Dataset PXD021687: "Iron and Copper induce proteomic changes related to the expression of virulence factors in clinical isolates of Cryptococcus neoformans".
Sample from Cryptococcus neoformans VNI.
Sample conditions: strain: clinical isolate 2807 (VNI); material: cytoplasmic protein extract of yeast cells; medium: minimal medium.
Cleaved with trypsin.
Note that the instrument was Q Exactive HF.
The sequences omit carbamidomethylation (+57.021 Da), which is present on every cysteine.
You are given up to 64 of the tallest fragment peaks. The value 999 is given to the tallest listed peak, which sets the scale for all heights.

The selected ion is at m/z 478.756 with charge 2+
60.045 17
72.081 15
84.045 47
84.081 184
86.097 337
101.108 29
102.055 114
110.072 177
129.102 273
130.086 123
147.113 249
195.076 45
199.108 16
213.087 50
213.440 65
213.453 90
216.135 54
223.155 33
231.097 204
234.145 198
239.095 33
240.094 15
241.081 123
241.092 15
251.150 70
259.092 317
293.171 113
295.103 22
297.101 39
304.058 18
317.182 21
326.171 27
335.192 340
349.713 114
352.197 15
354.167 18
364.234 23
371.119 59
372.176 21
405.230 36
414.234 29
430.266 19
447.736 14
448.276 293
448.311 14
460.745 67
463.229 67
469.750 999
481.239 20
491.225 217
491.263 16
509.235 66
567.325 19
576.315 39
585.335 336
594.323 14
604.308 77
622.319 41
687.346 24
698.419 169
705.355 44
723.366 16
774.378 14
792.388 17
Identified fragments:
147.113 y1
234.145 y2
335.192 y3
448.276 y4
585.335 y5
293.171 y5++
698.419 y6
349.713 y6++
414.234 y7++
259.092 b2
372.176 b3
509.235 b4
622.319 b5
723.366 b6
129.102 y1-H2O
130.086 y1-NH3
216.135 y2-H2O
317.182 y3-H2O
430.266 y4-H2O
567.325 y5-H2O
405.230 y7-H2O++
241.081 b2-H2O
354.167 b3-H2O
491.225 b4-H2O
604.308 b5-H2O
705.355 b6-H2O
792.388 b7-H2O
102.055 a1
231.097 a2
481.239 a4
594.323 a5
469.750 precursor-H2O++
223.155 IH-CO internal
251.150 IH internal
352.197 HIT internal
364.234 IHI internal
60.045 S immonium
84.045 E-H2O immonium
84.081 K-NH3 immonium
86.097 L/I immonium
101.108 K immonium
110.072 H immonium
Interpretation: EEIHITSK (0.99)
PTMs: none
Chemical formula: C41H69N11O15
Theoretical neutral mass: 955.4975 Da
Source protein: Alcohol dehydrogenase (NADP ) (CNAG_01896, J9VUF9)
Order not shown by the fragments: none